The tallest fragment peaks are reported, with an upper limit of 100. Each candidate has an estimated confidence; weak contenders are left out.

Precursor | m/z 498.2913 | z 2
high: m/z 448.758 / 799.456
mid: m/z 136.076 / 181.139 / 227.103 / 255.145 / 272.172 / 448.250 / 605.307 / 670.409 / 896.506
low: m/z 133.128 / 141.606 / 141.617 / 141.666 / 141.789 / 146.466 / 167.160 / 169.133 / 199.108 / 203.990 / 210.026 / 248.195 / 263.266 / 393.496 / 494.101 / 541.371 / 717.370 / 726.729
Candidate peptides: {"VPEEDLK[Label:2H(4)]R[Label:13C(6)]": "99%"}
Modified residues: a SILAC label on K7 and a heavy SILAC label on R8; Calculated mass: 994.5692 Da; Intensity explained: 59%; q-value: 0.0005; Protein's organism: Homo sapiens; Order not fixed by the main ion series: D5-K7
Identified fragments: 169.133 is a2; 181.139 is y1; 199.108 is internal PE-CO; 227.103 is internal PE; 448.758 is y7 2+; 541.371 is y4; 670.409 is y5; 799.456 is y6; 896.506 is y7

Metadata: The sample is from Homo sapiens. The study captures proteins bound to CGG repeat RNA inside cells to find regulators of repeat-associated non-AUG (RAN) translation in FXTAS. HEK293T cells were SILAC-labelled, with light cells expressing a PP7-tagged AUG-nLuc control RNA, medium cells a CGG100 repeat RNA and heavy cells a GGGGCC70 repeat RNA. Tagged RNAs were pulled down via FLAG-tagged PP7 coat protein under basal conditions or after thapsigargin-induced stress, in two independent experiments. Protease: trypsin. Acquired on Orbitrap Fusion with HCD.